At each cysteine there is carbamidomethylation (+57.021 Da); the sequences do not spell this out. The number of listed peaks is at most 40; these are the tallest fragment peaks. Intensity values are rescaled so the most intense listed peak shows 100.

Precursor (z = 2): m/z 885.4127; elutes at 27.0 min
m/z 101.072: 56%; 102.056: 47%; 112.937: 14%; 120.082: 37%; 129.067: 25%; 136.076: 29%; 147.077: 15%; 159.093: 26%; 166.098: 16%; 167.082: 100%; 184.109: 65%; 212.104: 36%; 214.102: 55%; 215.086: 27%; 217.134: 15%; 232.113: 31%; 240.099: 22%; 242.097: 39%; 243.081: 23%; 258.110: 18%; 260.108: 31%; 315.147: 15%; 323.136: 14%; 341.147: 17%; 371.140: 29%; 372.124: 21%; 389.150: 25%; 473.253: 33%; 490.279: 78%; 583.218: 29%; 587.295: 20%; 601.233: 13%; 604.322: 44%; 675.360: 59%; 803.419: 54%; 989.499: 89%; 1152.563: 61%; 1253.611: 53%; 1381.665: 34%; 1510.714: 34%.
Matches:
1. QMEQTYWQANPFRA 99%
Elemental formula: C79H112N22O23S; Mass error: +6.6 ppm; Matched intensity: 77%; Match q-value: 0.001; Taxon: Homo sapiens; Precursor neutral mass: 1768.811 Da; Order not fixed by the main ion series: Q1-M2, P11-A14
Peak labels:
| m/z | ion |
|---|---|
| 101.072 | a_1 |
| 102.056 | immonium E |
| 120.082 | immonium F |
| 136.076 | immonium Y |
| 159.093 | immonium W |
| 184.109 | NP-CO internal |
| 212.104 | NP internal |
| 232.113 | a_2 |
| 240.099 | EQ-H2O internal |
| 242.097 | b_2-H2O |
| 243.081 | b_2-NH3 |
| 258.110 | EQ internal |
| 260.108 | b_2 |
| 315.147 | WQ internal |
| 371.140 | b_3-H2O |
| 372.124 | b_3-NH3 |
| 389.150 | b_3 |
| 473.253 | y_4-NH3 |
| 490.279 | y_4 |
| 587.295 | y_5-NH3 |
| 601.233 | b_5-NH3 |
| 604.322 | y_5 |
| 675.360 | y_6 |
| 803.419 | y_7 |
| 989.499 | y_8 |
| 1152.563 | y_9 |
| 1253.611 | y_10 |
| 1381.665 | y_11 |
| 1510.714 | y_12 |

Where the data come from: Organism: Homo sapiens. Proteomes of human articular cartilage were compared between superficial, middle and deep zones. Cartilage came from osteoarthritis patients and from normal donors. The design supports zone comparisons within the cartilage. Conditions of this sample: material: articular cartilage; extract: deep zone. The digest was prepared with trypsin. Analysis was carried out on Q Exactive.